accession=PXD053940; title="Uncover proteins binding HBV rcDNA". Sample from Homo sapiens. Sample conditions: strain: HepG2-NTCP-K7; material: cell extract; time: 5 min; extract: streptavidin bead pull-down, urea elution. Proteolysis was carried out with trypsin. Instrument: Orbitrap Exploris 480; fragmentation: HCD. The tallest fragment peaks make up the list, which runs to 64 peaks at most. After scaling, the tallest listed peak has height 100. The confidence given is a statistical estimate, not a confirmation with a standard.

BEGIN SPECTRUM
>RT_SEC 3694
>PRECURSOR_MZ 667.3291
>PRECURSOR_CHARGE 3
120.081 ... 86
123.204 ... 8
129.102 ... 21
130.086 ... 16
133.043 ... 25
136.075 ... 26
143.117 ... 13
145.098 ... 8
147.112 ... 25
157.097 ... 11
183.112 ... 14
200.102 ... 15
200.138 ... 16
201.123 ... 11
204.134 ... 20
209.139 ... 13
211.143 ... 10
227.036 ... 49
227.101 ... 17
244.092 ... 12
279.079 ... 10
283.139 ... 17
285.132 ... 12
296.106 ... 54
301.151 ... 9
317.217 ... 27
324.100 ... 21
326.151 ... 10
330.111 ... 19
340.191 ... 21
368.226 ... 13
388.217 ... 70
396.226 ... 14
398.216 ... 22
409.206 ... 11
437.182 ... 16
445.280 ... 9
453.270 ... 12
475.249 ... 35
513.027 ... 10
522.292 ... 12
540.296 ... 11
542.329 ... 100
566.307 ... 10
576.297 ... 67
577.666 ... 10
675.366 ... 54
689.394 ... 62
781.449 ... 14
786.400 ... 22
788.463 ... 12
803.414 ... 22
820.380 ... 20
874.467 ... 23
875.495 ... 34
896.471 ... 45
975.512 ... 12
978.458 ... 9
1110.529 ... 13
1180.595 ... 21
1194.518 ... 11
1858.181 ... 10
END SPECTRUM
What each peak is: 147.112 is y1 +K; 317.217 is y3 +GL; 445.280 is y4 +Q; 542.329 is y5 +P; 689.394 is y6 +F; 788.463 is y7 +V; 875.495 is y8 +S; 1180.595 is y11 +SSM; 324.100 is b2 +C(cam)Y; 437.182 is b3 +L; 820.380 is b6 +FHV; 129.102 is y1-H2O; 130.086 is y1-NH3; 133.043 is a1; 296.106 is a2; 283.139 is int. PQG; 398.216 is int. LFH; 120.081 is immonium F; 136.075 is immonium Y
Proposed peptides:
* C(cam)YLFHVSSMSVFPQGLK	0.99
Modified residues: carbamidomethylation on C1
Formula: C92H138N22O24S2
Error: -2.1 ppm
Explained intensity: 43%
Backbone bonds with an ion: 10 of 16
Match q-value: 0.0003